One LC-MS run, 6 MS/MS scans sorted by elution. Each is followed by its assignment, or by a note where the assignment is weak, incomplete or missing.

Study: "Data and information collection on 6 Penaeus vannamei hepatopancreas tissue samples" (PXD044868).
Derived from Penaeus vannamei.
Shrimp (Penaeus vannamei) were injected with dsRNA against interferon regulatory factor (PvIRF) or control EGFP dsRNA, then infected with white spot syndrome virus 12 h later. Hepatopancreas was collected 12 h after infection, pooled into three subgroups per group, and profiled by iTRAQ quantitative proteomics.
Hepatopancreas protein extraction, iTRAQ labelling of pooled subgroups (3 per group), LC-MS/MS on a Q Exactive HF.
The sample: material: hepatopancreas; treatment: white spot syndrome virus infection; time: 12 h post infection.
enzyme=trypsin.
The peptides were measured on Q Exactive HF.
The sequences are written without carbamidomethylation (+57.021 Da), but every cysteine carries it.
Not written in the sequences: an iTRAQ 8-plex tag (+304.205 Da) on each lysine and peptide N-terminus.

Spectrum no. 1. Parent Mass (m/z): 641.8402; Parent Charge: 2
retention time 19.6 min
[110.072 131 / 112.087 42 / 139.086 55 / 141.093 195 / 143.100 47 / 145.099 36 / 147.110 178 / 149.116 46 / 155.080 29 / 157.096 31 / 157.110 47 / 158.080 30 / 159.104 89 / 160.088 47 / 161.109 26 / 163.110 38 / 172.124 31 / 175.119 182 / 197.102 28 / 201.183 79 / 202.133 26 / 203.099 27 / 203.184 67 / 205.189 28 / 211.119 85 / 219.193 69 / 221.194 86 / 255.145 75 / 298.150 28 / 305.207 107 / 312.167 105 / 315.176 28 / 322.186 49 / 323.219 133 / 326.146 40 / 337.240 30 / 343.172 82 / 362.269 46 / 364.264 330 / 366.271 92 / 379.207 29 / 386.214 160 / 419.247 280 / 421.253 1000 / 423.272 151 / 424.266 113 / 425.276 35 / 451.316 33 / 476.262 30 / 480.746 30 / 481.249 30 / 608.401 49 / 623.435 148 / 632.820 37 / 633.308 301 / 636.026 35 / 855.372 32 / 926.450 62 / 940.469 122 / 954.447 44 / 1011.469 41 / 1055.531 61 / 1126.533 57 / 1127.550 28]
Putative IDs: no confident match

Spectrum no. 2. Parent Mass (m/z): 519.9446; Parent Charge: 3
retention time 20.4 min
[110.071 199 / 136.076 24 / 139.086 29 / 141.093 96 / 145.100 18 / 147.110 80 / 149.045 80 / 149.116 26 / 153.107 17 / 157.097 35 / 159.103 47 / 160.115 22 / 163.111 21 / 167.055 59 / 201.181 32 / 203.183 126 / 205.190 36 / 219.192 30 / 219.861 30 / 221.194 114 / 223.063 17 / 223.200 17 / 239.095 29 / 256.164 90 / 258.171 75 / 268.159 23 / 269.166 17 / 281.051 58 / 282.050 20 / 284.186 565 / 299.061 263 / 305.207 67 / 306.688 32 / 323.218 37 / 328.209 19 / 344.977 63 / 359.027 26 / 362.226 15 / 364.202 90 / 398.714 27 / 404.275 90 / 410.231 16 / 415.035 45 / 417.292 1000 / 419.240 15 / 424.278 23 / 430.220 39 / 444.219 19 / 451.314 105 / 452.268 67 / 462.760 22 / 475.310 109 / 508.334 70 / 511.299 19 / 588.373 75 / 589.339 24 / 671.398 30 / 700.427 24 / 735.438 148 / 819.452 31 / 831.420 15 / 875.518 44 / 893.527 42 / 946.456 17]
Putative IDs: {"VAHDCYGK": 0.99}
Assigned peaks: 451.314 is y1 | 508.334 is y2 | 671.398 is y3 | 831.420 is y4 | 946.456 is y5 | 404.275 is b1 | 475.310 is b2 | 306.688 is b3^2+ | 364.202 is b4^2+ | 444.219 is b5^2+ | 110.071 is immonium H | 136.076 is immonium Y

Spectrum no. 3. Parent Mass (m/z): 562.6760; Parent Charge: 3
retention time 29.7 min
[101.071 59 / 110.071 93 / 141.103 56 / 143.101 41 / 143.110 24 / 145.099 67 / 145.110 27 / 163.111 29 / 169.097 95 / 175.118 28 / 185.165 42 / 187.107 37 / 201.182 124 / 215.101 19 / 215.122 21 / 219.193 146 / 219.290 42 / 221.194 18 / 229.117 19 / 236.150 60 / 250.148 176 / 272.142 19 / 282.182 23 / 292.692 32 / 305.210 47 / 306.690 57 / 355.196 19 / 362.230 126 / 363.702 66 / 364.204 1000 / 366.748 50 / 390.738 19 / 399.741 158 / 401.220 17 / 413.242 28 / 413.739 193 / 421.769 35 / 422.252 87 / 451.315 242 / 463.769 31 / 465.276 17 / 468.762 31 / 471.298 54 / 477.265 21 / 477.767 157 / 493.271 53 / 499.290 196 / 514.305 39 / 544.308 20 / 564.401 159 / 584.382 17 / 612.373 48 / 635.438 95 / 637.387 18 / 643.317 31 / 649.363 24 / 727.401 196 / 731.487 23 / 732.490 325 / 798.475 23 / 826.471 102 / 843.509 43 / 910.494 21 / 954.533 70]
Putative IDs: {"GHLDVQPALK": 0.99}
Assigned peaks: 451.315 is y1 | 564.401 is y2 | 635.438 is y3 | 732.490 is y4 | 366.748 is y4^2+ | 362.230 is b1 | 499.290 is b2 | 250.148 is b2^2+ | 612.373 is b3 | 306.690 is b3^2+ | 727.401 is b4 | 364.204 is b4^2+ | 826.471 is b5 | 413.739 is b5^2+ | 954.533 is b6 | 477.767 is b6^2+ | 355.196 is b4-H2O^2+ | 468.762 is b6-H2O^2+ | 471.298 is a2 | 584.382 is a3 | 798.475 is a5 | 843.509 is precursor^2+ | 141.103 is internal-PA-CO | 169.097 is internal-PA | 187.107 is internal-DV-CO | 215.101 is internal-DV | 229.117 is internal-LD | 282.182 is internal-PAL | 101.071 is immonium Q | 110.071 is immonium H | 305.210 is intact tag

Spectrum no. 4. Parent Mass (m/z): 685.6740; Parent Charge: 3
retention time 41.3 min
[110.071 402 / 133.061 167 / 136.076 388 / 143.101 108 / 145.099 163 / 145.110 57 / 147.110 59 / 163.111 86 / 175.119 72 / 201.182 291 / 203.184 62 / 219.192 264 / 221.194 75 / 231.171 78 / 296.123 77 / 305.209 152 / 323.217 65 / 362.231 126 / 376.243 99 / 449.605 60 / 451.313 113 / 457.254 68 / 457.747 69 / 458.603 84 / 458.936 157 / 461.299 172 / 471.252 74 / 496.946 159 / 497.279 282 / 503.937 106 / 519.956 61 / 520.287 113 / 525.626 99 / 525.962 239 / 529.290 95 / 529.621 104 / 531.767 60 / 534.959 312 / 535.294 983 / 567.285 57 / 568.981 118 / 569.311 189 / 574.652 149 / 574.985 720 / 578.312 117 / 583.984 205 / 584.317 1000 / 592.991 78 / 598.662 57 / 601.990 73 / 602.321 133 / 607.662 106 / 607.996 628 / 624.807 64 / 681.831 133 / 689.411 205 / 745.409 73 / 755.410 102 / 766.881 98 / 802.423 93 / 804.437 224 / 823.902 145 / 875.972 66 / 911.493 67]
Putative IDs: {"ATGDGYLEHNLGNIYN": 0.60, "other": 0.40}
Assigned peaks: 133.061 is y1 | 296.123 is y2 | 376.243 is b1 | 624.807 is b9^2+ | 681.831 is b10^2+ | 766.881 is b12^2+ | 823.902 is b13^2+ | 110.071 is immonium H | 136.076 is immonium Y | 305.209 is intact tag

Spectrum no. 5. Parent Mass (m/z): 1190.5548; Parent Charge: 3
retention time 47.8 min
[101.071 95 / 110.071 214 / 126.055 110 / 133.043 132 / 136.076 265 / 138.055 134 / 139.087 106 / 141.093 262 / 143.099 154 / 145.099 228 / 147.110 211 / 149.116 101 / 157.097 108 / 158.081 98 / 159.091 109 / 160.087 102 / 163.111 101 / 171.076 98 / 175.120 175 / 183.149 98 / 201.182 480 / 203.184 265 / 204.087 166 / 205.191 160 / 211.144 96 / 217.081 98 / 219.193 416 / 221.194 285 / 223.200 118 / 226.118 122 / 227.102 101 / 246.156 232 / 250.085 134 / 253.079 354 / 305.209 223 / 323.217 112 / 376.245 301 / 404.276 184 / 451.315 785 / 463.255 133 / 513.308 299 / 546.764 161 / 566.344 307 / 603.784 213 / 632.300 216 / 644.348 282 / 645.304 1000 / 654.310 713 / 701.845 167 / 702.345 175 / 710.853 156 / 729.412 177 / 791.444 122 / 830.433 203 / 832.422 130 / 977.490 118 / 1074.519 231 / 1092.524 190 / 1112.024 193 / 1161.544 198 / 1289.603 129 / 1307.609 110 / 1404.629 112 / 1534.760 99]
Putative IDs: {"AHMWFDNTIIEADTSEDQSGCQYDK": 0.99}
Assigned peaks: 451.315 is y1 | 566.344 is y2 | 729.412 is y3 | 1074.519 is y6 | 1161.544 is y7 | 1289.603 is y8 | 645.304 is y8^2+ | 1404.629 is y9 | 376.245 is b1 | 513.308 is b2 | 644.348 is b3 | 830.433 is b4 | 977.490 is b5 | 1092.524 is b6 | 546.764 is b6^2+ | 603.784 is b7^2+ | 1307.609 is b8 | 654.310 is b8^2+ | 710.853 is b9^2+ | 701.845 is b9-H2O^2+ | 702.345 is b9-NH3^2+ | 217.081 is internal-DT | 101.071 is immonium Q | 110.071 is immonium H | 133.043 is immonium C(cam) | 136.076 is immonium Y | 159.091 is immonium W

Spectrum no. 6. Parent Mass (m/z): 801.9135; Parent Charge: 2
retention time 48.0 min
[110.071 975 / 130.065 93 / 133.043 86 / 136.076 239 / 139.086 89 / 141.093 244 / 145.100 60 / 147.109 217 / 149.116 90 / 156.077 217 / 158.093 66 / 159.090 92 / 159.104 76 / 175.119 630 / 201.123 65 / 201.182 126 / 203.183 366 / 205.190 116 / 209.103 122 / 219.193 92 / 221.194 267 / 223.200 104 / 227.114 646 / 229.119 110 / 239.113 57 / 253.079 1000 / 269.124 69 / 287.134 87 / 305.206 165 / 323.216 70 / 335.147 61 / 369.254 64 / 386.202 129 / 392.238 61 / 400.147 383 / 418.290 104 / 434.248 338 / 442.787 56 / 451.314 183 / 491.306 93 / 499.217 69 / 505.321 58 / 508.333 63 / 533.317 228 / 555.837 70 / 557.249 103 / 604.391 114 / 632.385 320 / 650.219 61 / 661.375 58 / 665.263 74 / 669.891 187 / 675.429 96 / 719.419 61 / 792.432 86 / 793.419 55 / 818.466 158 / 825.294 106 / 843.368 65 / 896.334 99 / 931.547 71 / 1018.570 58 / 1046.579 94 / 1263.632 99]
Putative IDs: {"EVVWIDCGIHA": 0.99}
Assigned peaks: 227.114 is y2 | 557.249 is y5 | 434.248 is b1 | 533.317 is b2 | 632.385 is b3 | 818.466 is b4 | 931.547 is b5 | 1046.579 is b6 | 1263.632 is b8 | 209.103 is y2-H2O | 505.321 is a2 | 604.391 is a3 | 793.419 is precursor-NH3^2+ | 110.071 is immonium H | 133.043 is immonium C(cam) | 159.090 is immonium W